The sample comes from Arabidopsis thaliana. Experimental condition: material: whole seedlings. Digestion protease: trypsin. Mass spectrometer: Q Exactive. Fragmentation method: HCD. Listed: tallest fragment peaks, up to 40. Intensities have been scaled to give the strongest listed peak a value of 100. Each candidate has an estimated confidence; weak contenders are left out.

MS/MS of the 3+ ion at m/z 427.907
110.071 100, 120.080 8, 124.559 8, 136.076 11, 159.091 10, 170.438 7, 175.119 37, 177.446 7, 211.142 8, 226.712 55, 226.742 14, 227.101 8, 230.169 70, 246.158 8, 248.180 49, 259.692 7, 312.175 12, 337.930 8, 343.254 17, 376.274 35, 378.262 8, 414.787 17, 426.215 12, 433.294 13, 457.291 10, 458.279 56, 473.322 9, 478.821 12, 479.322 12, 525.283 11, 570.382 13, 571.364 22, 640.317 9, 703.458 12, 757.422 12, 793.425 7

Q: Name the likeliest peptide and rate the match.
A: (tmt)-LDLADVNHR
Chance of being right: 99%
Other contenders: none

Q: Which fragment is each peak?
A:
Imm-H: 110.071
y1: 175.119
whole tag: 230.169
y2: 312.175
b1: 343.254
y3: 426.215
b2: 458.279
y4: 525.283
b3: 571.364
y5: 640.317
b5: 757.422

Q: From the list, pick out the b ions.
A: b1, b2, b3 and b5.

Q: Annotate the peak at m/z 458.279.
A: m/z 458.279 is identified as b2, representing the first 2 residues (LD), charge 1+.